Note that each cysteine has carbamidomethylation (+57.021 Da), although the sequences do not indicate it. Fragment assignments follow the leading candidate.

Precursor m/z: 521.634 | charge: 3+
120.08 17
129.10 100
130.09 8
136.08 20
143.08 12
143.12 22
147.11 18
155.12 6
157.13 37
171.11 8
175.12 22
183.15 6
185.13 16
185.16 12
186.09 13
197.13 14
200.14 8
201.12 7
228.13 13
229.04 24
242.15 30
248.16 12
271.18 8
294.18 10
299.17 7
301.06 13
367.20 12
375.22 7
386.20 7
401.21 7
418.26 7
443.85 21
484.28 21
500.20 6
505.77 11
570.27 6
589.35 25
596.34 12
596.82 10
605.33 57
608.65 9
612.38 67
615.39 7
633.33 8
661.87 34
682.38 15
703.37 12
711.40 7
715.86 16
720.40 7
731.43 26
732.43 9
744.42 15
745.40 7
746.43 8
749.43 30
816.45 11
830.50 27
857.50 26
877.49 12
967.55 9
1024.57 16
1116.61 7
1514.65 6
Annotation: y1 at 147.11 | y2 at 248.16 | y4 at 418.26 | y7 at 731.43 | y8 at 830.50 | y9 at 967.55 | y9(2+) at 484.28 | y11(2+) at 589.35 | y13(2+) at 682.38 | y14(2+) at 746.43 | b2 at 200.14 | b3 at 271.18 | b4 at 386.20 | b6 at 596.34 | b7(2+) at 367.20 | y1-18 at 129.10 | y1-17 at 130.09 | y4-17(2+) at 201.12
ID: AKADPLHVALEVATK (confident)
Modifications: none; Formula: C70H119N19O21; Share of listed intensity explained: 31%; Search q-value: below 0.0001; Source protein: Rho GTPase-activating protein 39 (ARHGAP39, Q9C0H5)

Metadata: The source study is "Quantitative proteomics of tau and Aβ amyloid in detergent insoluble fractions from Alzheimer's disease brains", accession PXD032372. The biological material was derived from Homo sapiens. Conditions of this sample: material: frontal cortex; clinical group: Alzheimer's disease. Proteins were digested with trypsin. Instrument and fragmentation method: Orbitrap Eclipse, HCD.